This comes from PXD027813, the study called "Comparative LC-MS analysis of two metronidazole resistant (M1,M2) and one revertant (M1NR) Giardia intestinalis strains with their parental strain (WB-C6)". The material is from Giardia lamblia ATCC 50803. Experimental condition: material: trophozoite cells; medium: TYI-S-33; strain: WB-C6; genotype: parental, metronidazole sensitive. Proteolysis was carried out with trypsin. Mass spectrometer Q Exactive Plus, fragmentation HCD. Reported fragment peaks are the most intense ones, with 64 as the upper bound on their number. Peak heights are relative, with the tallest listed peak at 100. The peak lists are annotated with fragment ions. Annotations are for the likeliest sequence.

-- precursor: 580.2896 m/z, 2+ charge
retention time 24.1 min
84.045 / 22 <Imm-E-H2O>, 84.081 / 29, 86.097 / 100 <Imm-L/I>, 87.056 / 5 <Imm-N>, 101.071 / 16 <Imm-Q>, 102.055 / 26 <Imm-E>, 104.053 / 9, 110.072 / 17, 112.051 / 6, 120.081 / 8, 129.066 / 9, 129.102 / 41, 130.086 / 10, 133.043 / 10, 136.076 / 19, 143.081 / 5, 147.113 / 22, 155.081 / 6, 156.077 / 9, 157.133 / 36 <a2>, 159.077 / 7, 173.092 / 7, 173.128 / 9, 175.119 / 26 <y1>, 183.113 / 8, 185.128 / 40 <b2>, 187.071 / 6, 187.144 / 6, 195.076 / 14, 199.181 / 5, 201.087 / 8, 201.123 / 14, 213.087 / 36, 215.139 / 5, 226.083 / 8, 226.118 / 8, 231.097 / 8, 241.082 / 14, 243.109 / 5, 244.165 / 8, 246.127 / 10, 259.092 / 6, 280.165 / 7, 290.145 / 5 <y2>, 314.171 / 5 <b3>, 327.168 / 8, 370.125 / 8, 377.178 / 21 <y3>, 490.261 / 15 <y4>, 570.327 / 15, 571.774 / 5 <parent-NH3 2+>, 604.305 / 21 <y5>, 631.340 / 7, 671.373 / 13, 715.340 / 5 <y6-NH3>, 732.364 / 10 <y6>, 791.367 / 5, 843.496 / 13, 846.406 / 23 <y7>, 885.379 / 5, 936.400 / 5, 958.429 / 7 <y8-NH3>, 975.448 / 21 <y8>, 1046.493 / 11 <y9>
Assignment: LAENQNLSDR
How sure: confident, 99%
Modified residues: none; Molecular formula: C46H78N16O19; Calculated monoisotopic mass: 1158.5629 Da; Precursor error: +1.5 ppm; Matched intensity: 47%; Cleavages seen: 9 of 9; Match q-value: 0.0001; Protein: Uncharacterized protein (GL50803_0016729, A8B7C8); Location: 225-234; Taxon: Giardia intestinalis; Neutral mass: 1158.565 Da